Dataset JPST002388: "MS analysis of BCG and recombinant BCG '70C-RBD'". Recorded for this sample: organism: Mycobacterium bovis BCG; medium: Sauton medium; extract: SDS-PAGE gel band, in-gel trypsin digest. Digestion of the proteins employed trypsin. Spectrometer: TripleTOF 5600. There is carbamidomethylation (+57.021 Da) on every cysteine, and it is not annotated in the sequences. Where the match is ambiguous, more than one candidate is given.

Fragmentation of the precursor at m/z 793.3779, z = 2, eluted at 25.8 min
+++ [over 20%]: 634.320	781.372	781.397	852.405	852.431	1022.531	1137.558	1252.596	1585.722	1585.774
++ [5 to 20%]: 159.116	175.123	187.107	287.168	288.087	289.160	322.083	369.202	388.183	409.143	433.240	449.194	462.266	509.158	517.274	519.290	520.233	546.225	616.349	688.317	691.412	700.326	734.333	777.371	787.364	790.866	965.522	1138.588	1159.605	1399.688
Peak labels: 462.266: y4 | 519.290: y5 +G | 634.320: y6 +D | 781.372: y7 +F | 852.431: y8 +A | 965.522: y9 +L | 1022.531: y10 +G | 1137.558: y11 +D | 1252.596: y12 +D | 700.326: y13^2+ +F | 187.107: b2 +SV | 449.194: b4 +FD | 734.333: b7 +DGL | 546.225: b5-18 | 787.364: b8-18
Candidates, best first:
1. SVFDDGLAFDGSSIR (0.99)
Modified residues: none; Molecular formula: C69H104N18O25; Theoretical neutral mass: 1584.7420 Da; Precursor error: -0.5 ppm; Bond coverage: 10 of 14; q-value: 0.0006